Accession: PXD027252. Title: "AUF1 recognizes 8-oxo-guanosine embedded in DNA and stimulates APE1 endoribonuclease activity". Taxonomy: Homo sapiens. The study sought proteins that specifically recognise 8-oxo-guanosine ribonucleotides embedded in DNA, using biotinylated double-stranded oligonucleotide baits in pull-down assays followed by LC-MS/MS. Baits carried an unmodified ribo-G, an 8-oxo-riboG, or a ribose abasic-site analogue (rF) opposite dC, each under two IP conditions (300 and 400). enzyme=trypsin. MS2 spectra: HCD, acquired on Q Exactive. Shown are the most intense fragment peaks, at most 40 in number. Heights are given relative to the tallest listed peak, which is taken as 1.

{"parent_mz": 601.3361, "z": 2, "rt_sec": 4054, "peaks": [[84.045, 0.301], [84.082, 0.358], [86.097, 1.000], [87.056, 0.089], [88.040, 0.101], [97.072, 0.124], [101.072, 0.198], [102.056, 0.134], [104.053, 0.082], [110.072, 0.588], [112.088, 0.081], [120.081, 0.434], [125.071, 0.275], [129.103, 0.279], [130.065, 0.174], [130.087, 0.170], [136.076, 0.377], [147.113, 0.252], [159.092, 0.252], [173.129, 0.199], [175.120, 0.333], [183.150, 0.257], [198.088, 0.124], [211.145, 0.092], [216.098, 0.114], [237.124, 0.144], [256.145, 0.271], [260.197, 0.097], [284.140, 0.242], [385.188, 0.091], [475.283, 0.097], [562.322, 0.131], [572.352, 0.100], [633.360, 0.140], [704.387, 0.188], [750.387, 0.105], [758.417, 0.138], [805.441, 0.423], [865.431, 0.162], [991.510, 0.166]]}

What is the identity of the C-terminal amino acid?
K = lysine.

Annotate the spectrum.
mz,ion
84.045,imm. Q-NH3
84.082,imm. K-NH3
86.097,imm. L/I
101.072,imm. Q
129.103,y1-H2O
130.087,y1-NH3
147.113,y1
159.092,imm. W
183.150,a2
211.145,b2
260.197,y2
385.188,PWT internal
475.283,y4
562.322,y5
633.360,y6
704.387,y7
805.441,y8
991.510,y9

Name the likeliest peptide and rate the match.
{"IPWTAASSQLK": "99%"}

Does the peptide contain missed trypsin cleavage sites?
There are none.

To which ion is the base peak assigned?
m/z: 86.097 | Ion: imm. L/I | Description: the immonium ion of leucine or isoleucine